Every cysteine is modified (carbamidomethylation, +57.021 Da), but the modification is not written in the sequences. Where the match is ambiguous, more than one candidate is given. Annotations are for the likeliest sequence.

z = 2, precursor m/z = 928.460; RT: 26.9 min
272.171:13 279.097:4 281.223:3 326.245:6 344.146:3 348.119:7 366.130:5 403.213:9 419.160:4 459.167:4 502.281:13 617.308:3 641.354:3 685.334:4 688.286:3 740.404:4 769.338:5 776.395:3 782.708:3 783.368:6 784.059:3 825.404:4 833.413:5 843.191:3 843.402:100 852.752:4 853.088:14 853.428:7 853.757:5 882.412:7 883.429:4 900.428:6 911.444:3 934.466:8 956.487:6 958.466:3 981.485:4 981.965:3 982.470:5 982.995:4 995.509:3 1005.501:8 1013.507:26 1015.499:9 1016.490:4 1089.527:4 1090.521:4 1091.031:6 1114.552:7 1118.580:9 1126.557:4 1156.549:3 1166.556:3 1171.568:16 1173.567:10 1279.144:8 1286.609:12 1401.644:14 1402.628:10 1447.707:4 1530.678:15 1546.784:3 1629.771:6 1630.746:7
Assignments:
272.171: y2
326.245: b3
344.146: internal VED
403.213: y3
502.281: y4
617.308: y5
685.334: b6
825.404: b8-18
843.402: b8
882.412: b9-18
900.428: b9
956.487: y8
995.509: b10-18
1013.507: b10
1114.552: y10
1171.568: y11
1286.609: y12
1401.644: y13
1530.678: y14
1629.771: y15
Putative peptide: LLVEDDGTGIPEDVMPR
Chance of being right: 99%
PTMs: none; Chemical formula: C79H130N20O29S; Matched intensity: 55%; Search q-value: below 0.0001; Protein: histidine kinase (BHS09_28910, A0AAE6G4C2); Protein positions: 306-322; Organism: Myxococcus xanthus; Observed mass: 1854.905 Da; Stretches of unproven order: P11-E12, P16-R17

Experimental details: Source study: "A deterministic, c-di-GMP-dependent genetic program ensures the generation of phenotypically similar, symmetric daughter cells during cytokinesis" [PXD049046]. Organism(s): Myxococcus xanthus. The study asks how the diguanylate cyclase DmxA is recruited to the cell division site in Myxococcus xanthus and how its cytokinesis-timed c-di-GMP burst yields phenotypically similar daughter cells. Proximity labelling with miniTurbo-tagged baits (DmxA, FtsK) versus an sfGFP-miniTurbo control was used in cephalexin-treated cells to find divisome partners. The sample: material: cells; treatment: biotin 100 µM and cephalexin 35 µg/ml; time: 4 h; medium: 1% CTT liquid medium; extract: streptavidin enrichment of biotinylated proteins, on-bead tryptic digest. Digestion enzyme: trypsin. Run on Orbitrap Exploris 480, fragmented with HCD.